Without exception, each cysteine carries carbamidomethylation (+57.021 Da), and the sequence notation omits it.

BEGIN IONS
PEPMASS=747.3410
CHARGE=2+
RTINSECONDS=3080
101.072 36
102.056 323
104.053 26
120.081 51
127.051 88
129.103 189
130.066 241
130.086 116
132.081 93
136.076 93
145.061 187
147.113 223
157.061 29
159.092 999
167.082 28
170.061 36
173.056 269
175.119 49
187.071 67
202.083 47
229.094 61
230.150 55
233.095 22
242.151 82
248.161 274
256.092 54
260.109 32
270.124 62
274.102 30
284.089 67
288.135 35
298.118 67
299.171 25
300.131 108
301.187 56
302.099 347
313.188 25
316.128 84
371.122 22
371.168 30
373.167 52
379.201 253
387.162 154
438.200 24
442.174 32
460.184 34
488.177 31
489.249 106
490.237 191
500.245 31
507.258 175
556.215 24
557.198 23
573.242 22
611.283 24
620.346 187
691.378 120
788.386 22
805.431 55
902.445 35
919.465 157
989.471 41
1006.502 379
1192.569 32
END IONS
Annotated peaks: 147.11 y1+, 248.16 y2+, 379.20 y3+, 507.26 y4+, 620.35 y5+, 691.38 y6+, 805.43 y7+, 919.47 y8+, 1006.50 y9+, 1192.57 y10+, 173.06 b2+, 302.10 b3+, 488.18 b4+, 129.10 y1-H2O+, 130.09 y1-NH3+, 230.15 y2-H2O+, 489.25 y4-H2O+, 490.24 y4-NH3+, 788.39 y7-NH3+, 902.45 y8-NH3+, 989.47 y9-NH3+, 284.09 b3-H2O+, 557.20 b5-H2O+, 145.06 a2+, 274.10 a3+, 460.18 a4+, 187.07 int GE, 202.08 int SN, 229.09 int NN, 233.10 int MT, 242.15 int LQ, 260.11 int QM, 288.14 int EW-CO, 298.12 int EW-H2O, 299.17 int NAL, 300.13 int NNA, 313.19 int ALQ, 316.13 int EW, 387.16 int SNNA, 101.07 immonium Q, 102.06 immonium E, 104.05 immonium M, 159.09 immonium W
ID: N(deam)GEWSNNALQMTK (99%)
Modified residues: deamidation on N1
Formula: C62H96N18O23S
Mass error: +3.9 ppm
Explained intensity: 84%
Residues whose order the peaks leave open: N1-G2

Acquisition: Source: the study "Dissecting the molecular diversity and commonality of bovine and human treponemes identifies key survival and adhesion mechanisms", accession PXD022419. Recorded for this sample: material: cell pellet. The digesting enzyme was trypsin. Spectra were acquired on Q Exactive.